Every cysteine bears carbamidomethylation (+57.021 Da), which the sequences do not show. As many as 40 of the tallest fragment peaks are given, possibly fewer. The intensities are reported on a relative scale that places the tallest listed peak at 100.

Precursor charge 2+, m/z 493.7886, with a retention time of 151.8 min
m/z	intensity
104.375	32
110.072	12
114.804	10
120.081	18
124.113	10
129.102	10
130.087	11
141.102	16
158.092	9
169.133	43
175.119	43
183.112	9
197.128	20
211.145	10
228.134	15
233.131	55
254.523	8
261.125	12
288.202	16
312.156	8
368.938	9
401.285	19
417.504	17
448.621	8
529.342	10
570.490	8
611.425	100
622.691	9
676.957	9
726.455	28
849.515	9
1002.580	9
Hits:
#1 M[Oxidation]LDPILLR, high
PTMs: oxidation on M1
Calculated mass: 985.5630 Da
Share of listed intensity explained: 53%
Backbone bonds with an ion: 5 of 7
Species: Bordetella bronchiseptica
Measured neutral mass: 985.563 Da
Interpreted peaks:
* 158.09 = y1-NH3
* 175.12 = y1
* 197.13 = b2-CH4SO
* 211.15 = internal PI
* 233.13 = a2
* 261.13 = b2
* 288.20 = y2
* 312.16 = b3-CH4SO
* 401.29 = y3
* 611.43 = y5
* 726.46 = y6

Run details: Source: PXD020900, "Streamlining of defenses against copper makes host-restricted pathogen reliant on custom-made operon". Taxonomy: Bordetella bronchiseptica. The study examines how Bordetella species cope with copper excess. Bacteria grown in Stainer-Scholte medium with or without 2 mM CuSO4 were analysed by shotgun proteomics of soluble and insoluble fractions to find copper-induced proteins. Experimental condition: material: cells; medium: Stainer-Scholte medium. Protein cleavage by trypsin. Instrument of acquisition: Q Exactive.